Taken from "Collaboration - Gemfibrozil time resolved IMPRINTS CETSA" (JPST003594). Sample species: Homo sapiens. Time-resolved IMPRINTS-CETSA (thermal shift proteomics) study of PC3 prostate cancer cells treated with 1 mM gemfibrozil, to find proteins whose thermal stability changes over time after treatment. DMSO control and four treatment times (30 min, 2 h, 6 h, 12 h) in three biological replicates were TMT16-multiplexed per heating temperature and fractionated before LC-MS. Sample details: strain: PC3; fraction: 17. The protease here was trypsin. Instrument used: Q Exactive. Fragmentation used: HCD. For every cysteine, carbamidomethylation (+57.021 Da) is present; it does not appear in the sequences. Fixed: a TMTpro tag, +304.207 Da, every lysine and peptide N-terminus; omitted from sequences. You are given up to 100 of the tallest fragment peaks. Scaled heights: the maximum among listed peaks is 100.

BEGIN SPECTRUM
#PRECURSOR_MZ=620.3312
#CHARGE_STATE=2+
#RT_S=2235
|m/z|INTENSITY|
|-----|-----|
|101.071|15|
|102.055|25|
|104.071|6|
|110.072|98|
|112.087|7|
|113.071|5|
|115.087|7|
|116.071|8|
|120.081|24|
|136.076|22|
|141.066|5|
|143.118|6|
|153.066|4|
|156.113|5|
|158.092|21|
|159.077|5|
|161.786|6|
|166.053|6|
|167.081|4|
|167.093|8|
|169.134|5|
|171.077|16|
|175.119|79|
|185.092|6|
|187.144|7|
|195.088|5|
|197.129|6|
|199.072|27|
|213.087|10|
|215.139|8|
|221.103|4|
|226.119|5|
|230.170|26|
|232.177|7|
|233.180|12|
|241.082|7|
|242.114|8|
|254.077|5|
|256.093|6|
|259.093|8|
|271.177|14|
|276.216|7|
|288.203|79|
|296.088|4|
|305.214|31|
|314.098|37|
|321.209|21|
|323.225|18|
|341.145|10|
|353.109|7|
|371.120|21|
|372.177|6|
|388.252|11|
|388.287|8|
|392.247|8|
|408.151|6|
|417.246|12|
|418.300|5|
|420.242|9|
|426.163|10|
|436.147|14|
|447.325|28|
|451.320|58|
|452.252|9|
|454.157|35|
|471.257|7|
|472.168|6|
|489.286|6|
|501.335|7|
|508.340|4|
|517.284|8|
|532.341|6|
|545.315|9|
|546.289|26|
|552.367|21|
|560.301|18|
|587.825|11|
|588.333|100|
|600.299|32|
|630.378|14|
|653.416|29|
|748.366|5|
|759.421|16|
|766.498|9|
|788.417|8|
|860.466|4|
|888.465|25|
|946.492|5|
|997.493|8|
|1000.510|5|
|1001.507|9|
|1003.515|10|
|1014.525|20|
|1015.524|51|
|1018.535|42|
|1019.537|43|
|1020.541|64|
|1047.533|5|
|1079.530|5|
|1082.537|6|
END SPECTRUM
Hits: {"LM(ox)EEELR": "90%"}
Modifications: oxidation on M2; Calculated monoisotopic mass: 1238.6501 Da; Bond coverage: 5 of 6; Protein: Cingulin-like protein 1 (CGNL1, Q0VF96); Location: 1016-1022; Organism: Homo sapiens; Neutral mass: 1238.648 Da
Fragment ions:
175.119	y1
288.203	y2
417.246	y3
546.289	y4
418.300	b1
158.092	y1-NH3
271.177	y2-NH3
501.335	b2-CH4SO
630.378	b3-CH4SO
759.421	b4-CH4SO
888.465	b5-CH4SO
1047.533	b6-H2O
588.333	prec-CH4SO^2+
102.055	imm(E)
112.087	imm(R-NH3)
305.214	tag ion